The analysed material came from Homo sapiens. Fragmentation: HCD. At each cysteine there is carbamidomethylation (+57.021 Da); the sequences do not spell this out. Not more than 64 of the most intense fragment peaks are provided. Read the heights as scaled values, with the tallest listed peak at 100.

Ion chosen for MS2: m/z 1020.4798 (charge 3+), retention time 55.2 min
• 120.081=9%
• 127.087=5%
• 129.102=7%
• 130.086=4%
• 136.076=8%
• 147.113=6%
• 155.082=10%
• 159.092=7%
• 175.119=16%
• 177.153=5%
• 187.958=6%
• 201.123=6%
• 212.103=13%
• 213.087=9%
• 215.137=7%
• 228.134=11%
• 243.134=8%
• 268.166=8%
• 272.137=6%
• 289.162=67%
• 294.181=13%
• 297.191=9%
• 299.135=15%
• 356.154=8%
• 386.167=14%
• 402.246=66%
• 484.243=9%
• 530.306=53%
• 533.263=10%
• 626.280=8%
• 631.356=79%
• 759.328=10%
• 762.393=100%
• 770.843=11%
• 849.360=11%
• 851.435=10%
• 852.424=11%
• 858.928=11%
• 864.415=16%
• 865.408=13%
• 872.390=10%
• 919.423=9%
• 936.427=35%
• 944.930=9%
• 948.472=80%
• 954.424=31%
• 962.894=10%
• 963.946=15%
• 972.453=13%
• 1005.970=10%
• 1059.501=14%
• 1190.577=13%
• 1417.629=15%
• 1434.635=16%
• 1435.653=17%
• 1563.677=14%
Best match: SPNSPQFNVSGPGLLEEDNQWMTQINR isolated at M+1 (confidence 0.70) / SPNSPQ[+0.9840]FNVSGPGLLEEDNQWMTQINR (confidence 0.15)
Either deamidation, or the instrument picked a heavier isotope.
Source protein: N-terminal EF-hand calcium-binding protein 1 (NECAB1, Q8N987)
Fragment matches (top candidate): 120.081 is immonium F, 127.087 is internal-GP-CO, 155.082 is internal-GP, 159.092 is immonium W, 175.119 is y(1), 212.103 is internal-PN, 215.137 is internal-LE-CO, 228.134 is internal-IN, 243.134 is internal-LE, 268.166 is internal-PGL, 272.137 is y(2)-NH3, 289.162 is y(2), 299.135 is b(3), 386.167 is b(4), 402.246 is y(3), 530.306 is y(4), 631.356 is y(5), 762.393 is y(6), 872.390 is b(8), 948.472 is y(7), 954.424 is b(9)-NH3, 963.946 is y(16)-NH3++, 1059.501 is y(8)-NH3, 1190.577 is y(9), 1417.629 is y(11)-NH3, 1434.635 is y(11), 1563.677 is y(12)